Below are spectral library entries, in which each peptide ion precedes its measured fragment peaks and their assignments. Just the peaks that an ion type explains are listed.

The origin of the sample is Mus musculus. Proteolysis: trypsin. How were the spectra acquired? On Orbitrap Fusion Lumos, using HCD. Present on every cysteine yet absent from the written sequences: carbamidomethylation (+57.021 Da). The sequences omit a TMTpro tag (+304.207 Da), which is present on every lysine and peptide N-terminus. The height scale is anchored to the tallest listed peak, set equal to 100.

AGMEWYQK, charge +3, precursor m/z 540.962
101.071: 2 [imm. Q]
102.055: 4 [imm. E]
104.053: 3 [imm. M]
136.076: 71 [imm. Y]
159.092: 73 [imm. W]
281.678: 7 [y2-NH3++]
290.193: 2 [y2++]
292.130: 4 [internal YQ]
305.215: 10 [intact tag]
348.258: 3 [a1]
376.252: 10 [b1]
433.273: 17 [b2]
451.320: 56 [y1]
536.319: 9 [a3]
561.368: 7 [y2-H2O]
562.352: 23 [y2-NH3]
564.314: 29 [b3]
579.379: 37 [y2]
665.361: 14 [a4]
693.357: 100 [b4]
742.443: 14 [y3]
851.442: 16 [a5]
879.437: 25 [b5]
Confidence: 0.99